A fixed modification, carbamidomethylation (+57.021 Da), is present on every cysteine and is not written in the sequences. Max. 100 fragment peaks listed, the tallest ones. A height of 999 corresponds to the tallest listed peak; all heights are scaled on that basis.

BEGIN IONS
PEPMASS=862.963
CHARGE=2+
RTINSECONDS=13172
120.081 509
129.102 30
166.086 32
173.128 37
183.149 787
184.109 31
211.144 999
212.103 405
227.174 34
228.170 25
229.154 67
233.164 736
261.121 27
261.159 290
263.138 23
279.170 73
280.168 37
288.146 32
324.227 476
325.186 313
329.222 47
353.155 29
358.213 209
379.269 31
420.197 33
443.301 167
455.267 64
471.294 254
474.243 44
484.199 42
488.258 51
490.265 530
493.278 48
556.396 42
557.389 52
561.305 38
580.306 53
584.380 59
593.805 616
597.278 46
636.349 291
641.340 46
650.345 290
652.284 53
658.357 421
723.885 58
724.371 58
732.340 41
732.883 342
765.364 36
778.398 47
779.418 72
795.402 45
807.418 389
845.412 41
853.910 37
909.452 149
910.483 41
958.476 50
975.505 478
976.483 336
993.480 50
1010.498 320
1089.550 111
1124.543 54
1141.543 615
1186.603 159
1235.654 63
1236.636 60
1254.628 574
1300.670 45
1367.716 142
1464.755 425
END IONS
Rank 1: FLPLLMTNHPAPNLF 99%
Mods: none
Monoisotopic mass: 1723.9120 Da
Source protein: DNA polymerase epsilon subunit 2 (POLE2, P56282)
Location: 106-120
Measured neutral mass: 1723.911 Da
Order taken from the database: F1-L2, P12-N13
Fragment assignments: [(120.081, "imm. F"), (166.086, "y1"), (183.149, "int(LP-CO)"), (184.109, "int(PN-CO)"), (211.144, "int(LP)"), (212.103, "int(PN)"), (227.174, "int(LL)"), (233.164, "a2"), (261.159, "b2"), (279.170, "y2"), (324.227, "int(LPL)"), (325.186, "int(PNL)"), (353.155, "int(TNH)"), (358.213, "b3"), (420.197, "int(NHPA)"), (443.301, "a4"), (455.267, "int(PLLM)"), (471.294, "b4"), (484.199, "int(MTNH)"), (490.265, "y4"), (493.278, "int(PAPNL)"), (561.305, "y5"), (584.380, "b5"), (641.340, "y6-NH3"), (658.357, "y6"), (723.885, "b13^2"), (724.371, "y13-NH3^2"), (732.883, "y13^2"), (778.398, "y7-NH3"), (795.402, "y7"), (909.452, "y8"), (993.480, "y9-NH3"), (1010.498, "y9"), (1141.543, "y10"), (1235.654, "b11"), (1236.636, "y11-H2O"), (1254.628, "y11"), (1367.716, "y12"), (1464.755, "y13")]

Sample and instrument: The sample was prepared from Homo sapiens. Sample details: strain: K562; treatment: none (nuclear proteome); extract: nuclear extract, FASP digest; method: label-free, SAX fractionation; fraction: SAX pH 5. Precursors were fragmented using HCD.